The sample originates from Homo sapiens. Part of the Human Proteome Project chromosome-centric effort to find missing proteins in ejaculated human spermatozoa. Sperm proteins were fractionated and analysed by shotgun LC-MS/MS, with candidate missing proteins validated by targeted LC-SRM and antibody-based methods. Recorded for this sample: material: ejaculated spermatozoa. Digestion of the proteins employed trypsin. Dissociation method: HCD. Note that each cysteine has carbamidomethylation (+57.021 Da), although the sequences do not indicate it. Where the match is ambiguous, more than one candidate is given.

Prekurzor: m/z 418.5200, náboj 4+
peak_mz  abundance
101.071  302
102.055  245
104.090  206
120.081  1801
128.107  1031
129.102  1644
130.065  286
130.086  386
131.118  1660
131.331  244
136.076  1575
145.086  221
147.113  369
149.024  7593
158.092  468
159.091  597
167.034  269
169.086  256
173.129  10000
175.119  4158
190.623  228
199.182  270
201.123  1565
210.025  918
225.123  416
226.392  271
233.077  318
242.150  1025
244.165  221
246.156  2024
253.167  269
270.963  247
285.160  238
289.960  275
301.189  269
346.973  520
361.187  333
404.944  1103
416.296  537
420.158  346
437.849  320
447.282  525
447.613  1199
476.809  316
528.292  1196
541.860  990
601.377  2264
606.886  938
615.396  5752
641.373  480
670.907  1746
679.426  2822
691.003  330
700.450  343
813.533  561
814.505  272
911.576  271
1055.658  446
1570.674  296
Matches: {"SLLQFLRLVGQLKR": "highly likely"}
Monoisotopic mass: 1670.0355 Da; Precursor error: +9.2 ppm; Matched intensity: 55%; Bond coverage: 9 of 13; Protein match: 5'-deoxynucleotidase HDDC2 (HDDC2, Q7Z4H3); Location: 16-29; Precursor neutral mass: 1670.051 Da; Residues whose order the peaks leave open: S1-L2, L6-R7, G10-Q11, L12-K13
Marked peaks: 173.129 = a(2), 615.396 = y(10)²⁺, 175.119 = y(1), 679.426 = y(11)²⁺, 601.377 = y(5), 120.081 = imm(F), 670.907 = y(11)-NH3²⁺, 201.123 = b(2), 242.150 = internal LQ, 541.860 = y(9)²⁺, 606.886 = y(10)-NH3²⁺, 813.533 = y(7), 416.296 = y(3), 158.092 = y(1)-NH3, 700.450 = y(6), 476.809 = y(8)-NH3²⁺, 101.071 = imm(Q), 301.189 = y(5)²⁺